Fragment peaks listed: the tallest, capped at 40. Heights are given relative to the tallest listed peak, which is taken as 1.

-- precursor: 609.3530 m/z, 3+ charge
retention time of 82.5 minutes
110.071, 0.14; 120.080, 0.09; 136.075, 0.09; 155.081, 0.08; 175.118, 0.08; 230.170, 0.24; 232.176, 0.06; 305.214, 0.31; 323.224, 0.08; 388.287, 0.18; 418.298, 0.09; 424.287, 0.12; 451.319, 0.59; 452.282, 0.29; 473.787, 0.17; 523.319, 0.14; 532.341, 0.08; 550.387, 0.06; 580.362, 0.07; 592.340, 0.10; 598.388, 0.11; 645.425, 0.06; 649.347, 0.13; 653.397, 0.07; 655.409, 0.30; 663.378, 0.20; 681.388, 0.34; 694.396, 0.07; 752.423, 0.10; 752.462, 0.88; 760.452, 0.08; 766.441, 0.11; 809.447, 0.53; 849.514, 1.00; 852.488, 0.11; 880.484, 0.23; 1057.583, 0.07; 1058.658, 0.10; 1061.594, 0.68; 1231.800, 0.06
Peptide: [TMTpro]-FASAAGAPPPGFK[TMTpro]
Confidence in the match: 99%
PTMs: a TMTpro tag on the N-terminus and a TMTpro tag on K13
Molecular formula: C74[13C]14H134N16[15N]4O21
Calculated mass: 1825.0384 Da
Precursor mass error: -0.6 ppm
Share of listed intensity explained: 70%
Backbone bonds with an ion: 11 of 12
Protein: Store-operated calcium entry-associated regulatory factor (Saraf, Q8R3Q0)
Residues: 212-224
Taxon: Mus musculus
Residues whose order the peaks leave open: S3-A4
Fragment ions:
m/z 120.08: imm. F
m/z 155.08: internal PG
m/z 305.21: tag ion
m/z 424.29: a1
m/z 451.32: y1
m/z 452.28: b1
m/z 473.79: y6²⁺
m/z 523.32: b2
m/z 592.34: b3-H2O
m/z 598.39: y2
m/z 653.40: a4
m/z 655.41: y3
m/z 663.38: b4-H2O
m/z 681.39: b4
m/z 752.42: b5
m/z 752.46: y4
m/z 809.45: b6
m/z 849.51: y5
m/z 852.49: a7
m/z 880.48: b7

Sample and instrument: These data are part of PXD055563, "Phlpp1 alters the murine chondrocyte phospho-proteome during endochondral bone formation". Origin (species): Mus musculus. Sample conditions: material: chondrocytes; extract: total protein (unenriched); fraction: 05. Digestion protease: trypsin. MS instrument: Orbitrap Fusion Lumos.